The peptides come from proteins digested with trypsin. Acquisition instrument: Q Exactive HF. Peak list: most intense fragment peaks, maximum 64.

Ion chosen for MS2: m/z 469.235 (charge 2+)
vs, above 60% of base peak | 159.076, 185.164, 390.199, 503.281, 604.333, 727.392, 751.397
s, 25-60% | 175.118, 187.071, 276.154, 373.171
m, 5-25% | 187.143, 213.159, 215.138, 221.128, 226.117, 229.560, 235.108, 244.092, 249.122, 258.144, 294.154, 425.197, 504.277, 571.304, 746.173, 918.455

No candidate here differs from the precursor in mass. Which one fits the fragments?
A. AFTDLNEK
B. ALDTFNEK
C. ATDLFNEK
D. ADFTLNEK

D fits best. Count of matched b and y ions: 3 for A, 2 for B, 2 for C and 6 for D.

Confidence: firm
Interpreted peaks: 390.199 = y3+ | 604.333 = y5+ | 503.281 = y4+ | 751.397 = y6+ | 159.076 = a2+ | 187.071 = b2+ | 373.171 = y3-NH3+ | 276.154 = y2+ | 258.144 = y2-H2O+ | 221.128 = FT-CO internal | 425.197 = y7-NH3++ | 294.154 = y5-NH3++ | 249.122 = FT internal | 244.092 = NE internal | 187.143 = TL-CO internal | 215.138 = TL internal